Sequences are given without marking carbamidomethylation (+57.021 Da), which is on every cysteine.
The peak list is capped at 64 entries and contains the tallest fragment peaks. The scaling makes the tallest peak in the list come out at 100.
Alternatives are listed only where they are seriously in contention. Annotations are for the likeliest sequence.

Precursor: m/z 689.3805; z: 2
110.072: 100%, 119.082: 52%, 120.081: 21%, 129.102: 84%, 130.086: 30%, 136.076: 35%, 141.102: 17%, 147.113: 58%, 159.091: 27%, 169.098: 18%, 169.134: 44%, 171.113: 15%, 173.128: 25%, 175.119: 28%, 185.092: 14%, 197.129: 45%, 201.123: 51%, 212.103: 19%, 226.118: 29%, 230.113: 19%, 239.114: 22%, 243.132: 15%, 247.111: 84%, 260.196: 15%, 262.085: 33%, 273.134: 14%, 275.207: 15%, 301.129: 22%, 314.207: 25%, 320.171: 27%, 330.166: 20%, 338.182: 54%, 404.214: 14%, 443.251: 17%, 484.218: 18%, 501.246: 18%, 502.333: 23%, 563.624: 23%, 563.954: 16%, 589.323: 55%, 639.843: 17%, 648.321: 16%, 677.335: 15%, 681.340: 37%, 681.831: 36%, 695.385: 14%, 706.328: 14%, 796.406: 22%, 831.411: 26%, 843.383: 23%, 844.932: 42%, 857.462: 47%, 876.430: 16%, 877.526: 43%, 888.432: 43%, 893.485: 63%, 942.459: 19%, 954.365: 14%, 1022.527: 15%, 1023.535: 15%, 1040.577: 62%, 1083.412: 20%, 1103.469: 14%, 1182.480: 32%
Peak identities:
- y(1)+, 147.113
- y(2)+, 275.207
- y(4)+, 502.333
- y(7)+, 877.526
- y(8)+, 1040.577
- y(9)++, 589.323
- y(10)++, 639.843
- b(2)+, 201.123
- b(3)+, 338.182
- b(4)+, 501.246
- b(5)+, 648.321
- b(7)+, 876.430
- y(1)-H2O+, 129.102
- y(1)-NH3+, 130.086
- b(3)-H2O+, 320.171
- a(2)+, 173.128
- Imm-H, 110.072
- Imm-F, 120.081
- Imm-Y, 136.076
Top candidate: VTHYFIDLNKK
Match confidence: near certain, 99%
Mods: none
Elemental formula: C65H100N16O17
Mass error: +0.9 ppm
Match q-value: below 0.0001
Protein: Phytanoyl-CoA hydroxylase-interacting protein (PHYHIP, Q92561)
Order not shown by the fragments: I6-D7, L8-N9

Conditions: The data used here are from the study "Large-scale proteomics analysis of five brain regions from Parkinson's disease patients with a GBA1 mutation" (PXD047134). The sample was prepared from Homo sapiens. Non-targeted proteomics of post-mortem brain tissue from Parkinson's disease patients with a GBA1 mutation, idiopathic Parkinson's disease patients and matched controls. The study asks how protein levels and pathways differ between these groups across five brain regions. Conditions of this sample: material: brain tissue; clinical group: idiopathic Parkinson's disease. Digest: trypsin. Instrument: Q Exactive HF, HCD.